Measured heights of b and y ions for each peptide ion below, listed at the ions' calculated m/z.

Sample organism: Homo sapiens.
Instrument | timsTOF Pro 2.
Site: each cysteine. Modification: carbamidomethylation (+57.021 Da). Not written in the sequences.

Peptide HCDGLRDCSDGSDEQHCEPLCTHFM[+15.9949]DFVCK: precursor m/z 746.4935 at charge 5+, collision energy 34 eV
307.143 / 37 <y2+>
413.124 / 47 <b3+>
583.229 / 41 <b5+>
608.727 / 76 <b10++>
637.238 / 38 <b11++>
738.267 / 41 <b13++>
785.846 / 54 <y12++>
802.789 / 100 <b14++>
815.343 / 27 <y6+>
866.818 / 35 <b15++>
962.411 / 51 <y7+>
998.912 / 49 <y15++>
1099.470 / 48 <y8+>
1360.548 / 20 <y10+>
1573.612 / 45 <y25++>

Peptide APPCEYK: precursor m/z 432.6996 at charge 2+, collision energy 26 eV
310.176 / 26 <y2+>
426.181 / 18 <b4+>
439.219 / 15 <y3+>
599.249 / 44 <y4+>
696.302 / 100 <y5+>
718.286 / 13 <b6+>
793.355 / 29 <y6+>

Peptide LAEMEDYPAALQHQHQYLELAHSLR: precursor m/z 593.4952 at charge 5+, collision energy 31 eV
314.171 / 44 <b3+>
445.212 / 81 <b4+>
512.294 / 53 <y4+>
574.254 / 64 <b5+>
583.331 / 50 <y5+>
615.336 / 100 <y10++>
683.865 / 75 <y11++>
689.281 / 64 <b6+>
696.415 / 50 <y6+>
825.458 / 35 <y7+>
936.995 / 60 <y15++>
1008.032 / 68 <y17++>
1101.605 / 30 <y9+>
1366.723 / 45 <y11+>